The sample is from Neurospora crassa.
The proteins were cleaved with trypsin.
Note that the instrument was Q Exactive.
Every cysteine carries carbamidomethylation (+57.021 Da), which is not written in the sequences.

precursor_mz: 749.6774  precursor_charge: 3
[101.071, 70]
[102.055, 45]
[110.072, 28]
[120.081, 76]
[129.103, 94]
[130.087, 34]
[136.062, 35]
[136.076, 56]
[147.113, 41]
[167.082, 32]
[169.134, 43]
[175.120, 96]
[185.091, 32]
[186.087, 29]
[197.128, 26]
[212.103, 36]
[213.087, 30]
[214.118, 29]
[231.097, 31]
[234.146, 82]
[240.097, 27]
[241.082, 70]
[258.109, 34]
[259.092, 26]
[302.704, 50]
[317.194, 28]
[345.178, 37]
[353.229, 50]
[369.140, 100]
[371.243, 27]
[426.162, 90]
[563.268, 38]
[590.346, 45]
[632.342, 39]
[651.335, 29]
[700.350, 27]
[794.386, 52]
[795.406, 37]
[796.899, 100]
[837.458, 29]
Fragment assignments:
* 147.113 = y1 +K
* 234.146 = y2 +S
* 563.268 = y5 +AEE
* 259.092 = b2 +EE
* 129.103 = y1-H2O
* 130.087 = y1-NH3
* 345.178 = y3-H2O
* 796.899 = y15-H3PO4²⁺
* 241.082 = b2-H2O
* 369.140 = b3-H2O
* 426.162 = b4-H2O
* 102.055 = a1
* 231.097 = a2
* 353.229 = PVR internal
* 101.071 = imm Q
Best candidate: EEQGLPVRPAS[Phospho]PVEDAEESK [0.90]
Modified residues: phosphorylation on S11
Theoretical neutral mass: 2246.0104 Da
Error: -0.0 ppm
Backbone bonds with an ion: 4 of 19
Protein: Chitin biosynthesis protein CHS5 (NCU07435, Q7SF18)
Taxon: Neurospora crassa
Observed mass: 2246.010 Da
Order not shown by the fragments: Q3-D15, A16-E18